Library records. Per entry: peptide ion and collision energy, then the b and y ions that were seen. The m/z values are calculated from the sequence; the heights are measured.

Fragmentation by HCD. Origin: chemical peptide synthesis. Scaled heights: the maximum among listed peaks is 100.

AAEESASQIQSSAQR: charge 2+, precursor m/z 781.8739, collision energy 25
1420.666 [2] y13+
1388.629 [3] b14+
1291.624 [13] y12+
1260.570 [2] b13+
1189.533 [2] b12+
1162.581 [47] y11+
1102.501 [7] b11+
1075.549 [42] y10+
1015.469 [14] b10+
1004.512 [100] y9+
917.480 [39] y8+
887.411 [35] b9+
789.421 [68] y7+
774.326 [23] b8+
746.355 [3] y14++
710.837 [15] y13++
676.337 [100] y6+
646.315 [10] y12++
646.268 [9] b7+
581.794 [3] y11++
559.236 [26] b6+
548.279 [74] y5+
538.278 [1] y10++
502.760 [1] y9++
488.199 [17] b5+
461.247 [27] y4+
401.167 [22] b4+
374.215 [19] y3+
303.178 [15] y2+
272.124 [20] b3+
175.119 [13] y1+
143.081 [17] b2+

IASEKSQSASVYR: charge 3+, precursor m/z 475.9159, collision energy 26
1025.537 [2] y9+
897.442 [21] y8+
831.421 [1] b8+
810.410 [6] y7+
682.352 [12] y6+
656.828 [94] y12++
621.310 [100] y11++
595.320 [7] y5+
577.794 [5] y10++
524.283 [14] y4+
513.272 [18] y9++
437.251 [3] y3+
416.214 [2] b8++
338.182 [4] y2+
185.128 [22] b2+
175.119 [3] y1+

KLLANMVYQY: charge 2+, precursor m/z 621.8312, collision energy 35
1061.581 [10] b9+
933.523 [32] b8+
770.459 [100] b7+
671.391 [70] b6+
540.350 [28] b5+
473.203 [6] y3+
426.307 [12] b4+
385.733 [3] b7++
355.270 [14] b3+
336.199 [4] b6++
310.140 [20] y2+
242.186 [4] b2+
182.081 [80] y1+

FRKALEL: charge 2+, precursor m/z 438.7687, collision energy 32
745.436 [90] b6+
729.462 [6] y6+
616.393 [100] b5+
503.309 [46] b4+
432.272 [16] b3+
373.221 [50] b6++
308.700 [20] b5++
304.177 [24] b2+
261.145 [10] y2+
252.158 [5] b4++
132.102 [66] y1+

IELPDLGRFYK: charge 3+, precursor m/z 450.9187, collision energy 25
995.531 [9] y8+
898.478 [6] y7+
783.451 [6] y6+
670.367 [4] y5+
619.332 [46] y10++
554.811 [82] y9++
498.269 [100] y8++
449.743 [3] y7++
392.229 [12] y6++
356.218 [4] b3+
243.134 [40] b2+
147.113 [2] y1+

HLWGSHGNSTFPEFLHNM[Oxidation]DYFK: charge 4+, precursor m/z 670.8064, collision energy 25
981.938 [29] y16++
970.409 [14] y7+
896.406 [14] y14++
848.386 [29] y21+++
833.350 [14] y6+
810.692 [100] y20+++
799.363 [29] b14++
796.348 [14] b20+++
741.994 [29] b19+++
728.832 [29] y11++
725.829 [29] b13++
612.781 [14] b11++
485.708 [14] y7++
457.245 [14] y3+
445.207 [29] b8++
359.675 [14] b6++
251.150 [57] b2+
147.113 [14] y1+

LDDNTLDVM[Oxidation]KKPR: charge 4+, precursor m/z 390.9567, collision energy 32
889.492 [5] y7+
774.465 [3] y6+
675.397 [18] y5+
609.337 [1] y10++
559.236 [18] b5+
552.316 [4] y9++
528.362 [58] y4+
501.792 [27] y8++
458.188 [10] b4+
445.250 [100] y7++
400.267 [51] y3+
387.736 [38] y6++
344.145 [16] b3+
338.202 [44] y5++
272.172 [58] y2+
264.684 [4] y4++
229.118 [24] b2+
175.119 [19] y1+

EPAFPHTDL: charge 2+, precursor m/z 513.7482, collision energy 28
800.394 [13] y7+
729.357 [9] y6+
582.288 [100] y5+
485.235 [12] y4+
449.227 [6] y8++
365.182 [3] y6++
348.177 [1] y3+
247.129 [1] y2+
132.102 [4] y1+

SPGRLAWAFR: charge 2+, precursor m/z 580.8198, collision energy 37
986.521 [15] b9+
976.548 [3] y8+
839.452 [41] b8+
768.415 [17] b7+
763.425 [53] y6+
650.341 [41] y5+
582.336 [15] b6+
579.304 [28] y4+
537.304 [17] y9++
511.299 [3] b5+
488.777 [8] y8++
460.267 [6] y7++
420.230 [8] b8++
398.215 [16] b4+
393.224 [13] y3+
322.187 [12] y2+
242.114 [4] b3+
185.092 [14] b2+
175.119 [100] y1+